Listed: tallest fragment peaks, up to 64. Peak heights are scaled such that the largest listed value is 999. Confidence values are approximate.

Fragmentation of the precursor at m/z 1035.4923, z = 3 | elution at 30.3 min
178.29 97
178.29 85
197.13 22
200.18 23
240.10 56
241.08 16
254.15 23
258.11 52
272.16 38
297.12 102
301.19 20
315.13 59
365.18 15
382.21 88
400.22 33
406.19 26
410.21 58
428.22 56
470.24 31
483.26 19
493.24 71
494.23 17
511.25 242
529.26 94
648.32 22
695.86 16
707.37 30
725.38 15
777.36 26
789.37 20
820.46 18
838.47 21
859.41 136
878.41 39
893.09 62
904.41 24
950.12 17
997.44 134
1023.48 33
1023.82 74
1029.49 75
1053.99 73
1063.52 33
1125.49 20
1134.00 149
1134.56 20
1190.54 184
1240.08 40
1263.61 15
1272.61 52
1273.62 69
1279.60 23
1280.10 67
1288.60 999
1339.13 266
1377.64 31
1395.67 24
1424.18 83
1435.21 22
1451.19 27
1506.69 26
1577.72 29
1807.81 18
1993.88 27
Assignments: 406.19 is y3 +C(+57.02)AR | 648.32 is y5 +E(+14.02)V | 777.36 is y6 +E | 878.41 is y7 +T | 1063.52 is y9 +GK | 1134.56 is y10 +A | 1263.61 is y11 +E | 1377.64 is y12 +N | 1506.69 is y13 +E | 1577.72 is y14 +A | 789.37 is y14++ | 1807.81 is y16 +TE | 904.41 is y16++ | 1993.88 is y18 +GE | 997.44 is y18++ | 1053.99 is y19++ +I | 1134.00 is y20++ +C(+57.02) | 1190.54 is y21++ +L | 1240.08 is y22++ +V | 1288.60 is y23++ +P | 1339.13 is y24++ +T | 1395.67 is y25++ +L | 1424.18 is y26++ +G | 258.11 is b2 +EQ | 315.13 is b3 +G | 428.22 is b4 +L | 529.26 is b5 +T | 725.38 is b7 +PV | 838.47 is b8 +L | 1125.49 is y20-NH3++ | 1279.60 is y23-H2O++ | 1280.10 is y23-NH3++ | 240.10 is b2-H2O | 241.08 is b2-NH3 | 297.12 is b3-H2O | 410.21 is b4-H2O | 511.25 is b5-H2O | 707.37 is b7-H2O | 820.46 is b8-H2O | 400.22 is a4 | 1029.49 is p-H2O+++ | 197.13 is PV internal | 254.15 is GLT-H2O internal | 272.16 is GLT internal | 470.24 is PVLC(+57.02) internal
Putative IDs:
1) EQGLTPVLC(+57.02)IGETEAENEAGKTEE(+14.02)VC(+57.02)AR, 85%
Mass error: +3.6 ppm; Backbone bonds with an ion: 20 of 27; Source protein: Triosephosphate isomerase (tpiA, P0A860); Observed mass: 3103.455 Da; Order not shown by the fragments: E1-Q2, G11-E12, T13-E14, G20-K21, E24-V25, C26-R28

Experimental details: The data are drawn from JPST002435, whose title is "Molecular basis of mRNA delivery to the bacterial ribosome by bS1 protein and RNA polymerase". organism=Escherichia coli. The sample: fraction: peptide SEC fraction 6. enzyme=trypsin. Acquisition details: instrument Orbitrap Fusion Lumos, fragmentation HCD.